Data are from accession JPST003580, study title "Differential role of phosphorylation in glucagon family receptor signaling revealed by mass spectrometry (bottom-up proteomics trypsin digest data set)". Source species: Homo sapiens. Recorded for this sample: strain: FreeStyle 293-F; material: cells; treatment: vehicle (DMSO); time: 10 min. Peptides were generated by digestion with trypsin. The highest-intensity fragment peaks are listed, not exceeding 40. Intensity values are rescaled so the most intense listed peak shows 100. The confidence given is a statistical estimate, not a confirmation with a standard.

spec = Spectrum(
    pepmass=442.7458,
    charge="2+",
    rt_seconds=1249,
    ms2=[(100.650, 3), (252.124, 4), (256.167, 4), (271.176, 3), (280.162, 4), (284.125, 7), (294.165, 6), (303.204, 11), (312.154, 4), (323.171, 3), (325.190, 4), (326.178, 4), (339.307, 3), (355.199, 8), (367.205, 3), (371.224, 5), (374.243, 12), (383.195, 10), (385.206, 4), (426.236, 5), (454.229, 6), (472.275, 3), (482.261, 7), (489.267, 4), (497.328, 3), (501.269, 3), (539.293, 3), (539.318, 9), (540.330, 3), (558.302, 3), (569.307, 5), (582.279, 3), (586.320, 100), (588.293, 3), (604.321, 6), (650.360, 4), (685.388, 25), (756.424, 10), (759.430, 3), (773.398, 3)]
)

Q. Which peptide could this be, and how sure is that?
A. (cam)-AAVPDAVGK
Certainty: 0.90

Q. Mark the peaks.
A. 586.320 (y(6)), 685.388 (y(7)), 374.243 (y(4)), 303.204 (y(3)), 383.195 (internal AVPD), 756.424 (y(8)), 284.125 (internal PDA), 489.267 (y(5)), 312.154 (internal VPD), 271.176 (a(3))

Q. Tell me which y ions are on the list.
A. y3, y4, y5, y6, y7 and y8.

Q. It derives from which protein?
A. Sodium/potassium-transporting ATPase subunit alpha-1 (ATP1A1, P05023), residues 597 to 605 (not unique: other genes encoding it, 2).

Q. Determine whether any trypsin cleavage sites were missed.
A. Zero missed sites.